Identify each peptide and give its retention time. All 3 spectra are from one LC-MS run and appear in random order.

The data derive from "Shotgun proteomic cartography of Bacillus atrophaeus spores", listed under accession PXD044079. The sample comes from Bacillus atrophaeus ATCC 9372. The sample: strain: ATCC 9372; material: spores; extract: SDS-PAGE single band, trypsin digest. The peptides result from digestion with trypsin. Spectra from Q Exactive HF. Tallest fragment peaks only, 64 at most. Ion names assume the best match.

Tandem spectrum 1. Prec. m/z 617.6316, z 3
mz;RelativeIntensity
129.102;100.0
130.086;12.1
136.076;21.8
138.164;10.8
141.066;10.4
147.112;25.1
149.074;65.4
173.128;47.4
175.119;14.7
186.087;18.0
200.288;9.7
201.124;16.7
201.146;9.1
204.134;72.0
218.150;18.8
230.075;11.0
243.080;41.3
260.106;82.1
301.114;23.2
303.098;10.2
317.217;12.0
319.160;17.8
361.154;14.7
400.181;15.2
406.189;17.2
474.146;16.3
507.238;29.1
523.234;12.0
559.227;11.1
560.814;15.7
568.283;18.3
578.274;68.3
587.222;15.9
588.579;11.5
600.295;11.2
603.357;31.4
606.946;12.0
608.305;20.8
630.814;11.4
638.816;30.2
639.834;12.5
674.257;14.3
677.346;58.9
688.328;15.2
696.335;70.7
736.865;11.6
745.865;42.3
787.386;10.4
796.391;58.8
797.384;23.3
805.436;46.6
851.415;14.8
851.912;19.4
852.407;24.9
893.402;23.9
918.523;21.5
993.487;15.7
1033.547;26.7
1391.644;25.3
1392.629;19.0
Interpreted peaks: 147.112 y1 +K; 204.134 y2 +G; 319.160 y3 +D; 406.189 y4 +S; 507.238 y5 +T; 578.274 y6 +A; 677.346 y7 +V; 805.436 y8 +K; 918.523 y9 +I; 1033.547 y10 +D; 638.816 y12^2 +NE; 1391.644 y13 +D; 696.335 y13^2; 745.865 y14^2 +V; 796.391 y15^2 +T; 260.106 b2 +MQ; 361.154 b3 +T; 129.102 y1-H2O; 130.086 y1-NH3; 736.865 y14-H2O^2; 787.386 y15-H2O^2; 851.415 y16-H2O^2; 851.912 y16-NH3^2; 243.080 b2-NH3; 173.128 int(TV-CO); 201.124 int(TV); 230.075 int(DN); 474.146 int(DNED); 852.407 y16-NH3^2 13C
Candidate peptides: {"MQTVDNEDIKVATSDGK": "99%"}
RT: 52.9 min

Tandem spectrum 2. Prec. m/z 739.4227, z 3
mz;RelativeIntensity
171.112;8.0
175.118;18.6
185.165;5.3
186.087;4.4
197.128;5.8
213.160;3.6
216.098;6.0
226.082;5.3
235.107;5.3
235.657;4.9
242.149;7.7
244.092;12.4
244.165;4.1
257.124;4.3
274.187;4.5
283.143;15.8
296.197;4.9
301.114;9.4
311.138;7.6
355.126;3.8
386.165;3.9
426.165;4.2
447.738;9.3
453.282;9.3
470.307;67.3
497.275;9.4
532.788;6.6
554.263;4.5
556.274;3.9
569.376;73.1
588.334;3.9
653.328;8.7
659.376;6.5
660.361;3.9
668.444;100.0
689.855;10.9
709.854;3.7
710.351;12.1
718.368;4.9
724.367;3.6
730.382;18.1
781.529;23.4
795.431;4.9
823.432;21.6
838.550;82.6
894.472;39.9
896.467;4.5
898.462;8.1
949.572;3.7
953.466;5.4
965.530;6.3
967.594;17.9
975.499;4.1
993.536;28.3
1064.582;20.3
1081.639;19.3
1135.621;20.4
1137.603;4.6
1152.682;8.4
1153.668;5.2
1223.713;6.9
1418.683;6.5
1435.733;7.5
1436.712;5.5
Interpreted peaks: 175.118 y1 +R; 274.187 y2 +V; 470.307 y4 +PV; 235.657 y4^2; 569.376 y5 +V; 668.444 y6 +V; 781.529 y7 +L; 838.550 y8 +G; 967.594 y9 +E; 1081.639 y10 +N; 1152.682 y11 +A; 1223.713 y12 +A; 554.263 b4; 653.328 b5 +V; 710.351 b6 +G; 823.432 b7 +I; 894.472 b8 +A; 447.738 b8^2; 993.536 b9 +V; 497.275 b9^2; 1064.582 b10 +A; 532.788 b10^2; 1135.621 b11 +A; 689.855 b13^2 +NE; 1435.733 b14 +G; 718.368 b14^2; 453.282 y4-NH3; 949.572 y9-H2O; 1418.683 b14-NH3; 709.854 b14-NH3^2; 171.112 int(GI); 185.165 int(LV-CO); 186.087 int(AN); 197.128 int(VP); 213.160 int(LV); 216.098 int(NE-CO); 226.082 int(NE-H2O); 242.149 int(GIA); 244.092 int(NE); 257.124 int(AAN); 283.143 int(FY-CO); 296.197 int(VVP); 301.114 int(NEG); 311.138 int(FY); 386.165 int(AANE); 426.165 int(FYD)
Candidate peptides: {"KFYDVGIAVAANEGLVVPVVR": "99%"}
RT: 110.5 min

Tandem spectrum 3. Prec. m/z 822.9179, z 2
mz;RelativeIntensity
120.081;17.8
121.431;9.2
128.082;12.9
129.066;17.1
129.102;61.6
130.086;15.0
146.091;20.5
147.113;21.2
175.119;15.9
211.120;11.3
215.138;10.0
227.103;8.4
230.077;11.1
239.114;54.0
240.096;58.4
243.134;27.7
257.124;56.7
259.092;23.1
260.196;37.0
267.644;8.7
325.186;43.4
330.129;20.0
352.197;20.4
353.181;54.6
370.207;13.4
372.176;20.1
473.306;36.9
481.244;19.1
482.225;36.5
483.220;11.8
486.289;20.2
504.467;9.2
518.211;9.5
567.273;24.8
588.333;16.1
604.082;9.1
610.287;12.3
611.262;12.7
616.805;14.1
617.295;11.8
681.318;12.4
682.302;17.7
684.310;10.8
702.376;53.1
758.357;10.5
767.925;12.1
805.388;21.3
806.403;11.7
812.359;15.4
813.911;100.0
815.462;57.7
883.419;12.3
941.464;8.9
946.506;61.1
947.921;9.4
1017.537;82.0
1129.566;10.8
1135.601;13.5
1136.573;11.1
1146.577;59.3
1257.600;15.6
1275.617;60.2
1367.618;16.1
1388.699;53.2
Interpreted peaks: 147.113 y1 +K; 260.196 y2 +L; 473.306 y4 +NV; 588.333 y5 +D; 702.376 y6 +N; 815.462 y7 +L; 946.506 y8 +M; 1017.537 y9 +A; 1146.577 y10 +E; 1275.617 y11 +E; 1388.699 y12 +I; 257.124 b2 +QQ; 370.207 b3 +I; 129.102 y1-H2O; 130.086 y1-NH3; 1257.600 y11-H2O; 239.114 b2-H2O; 240.096 b2-NH3; 352.197 b3-H2O; 353.181 b3-NH3; 481.244 b4-H2O; 482.225 b4-NH3; 610.287 b5-H2O; 611.262 b5-NH3; 681.318 b6-H2O; 682.302 b6-NH3; 812.359 b7-H2O; 1367.618 b12-H2O; 813.911 prec-H2O^2; 215.138 int(IE-CO); 230.077 int(ND); 243.134 int(IE); 259.092 int(EE); 330.129 int(EEA); 372.176 int(IEE)
Candidate peptides: {"QQIEEAMLNDNVLK": "99%"}
RT: 92.6 min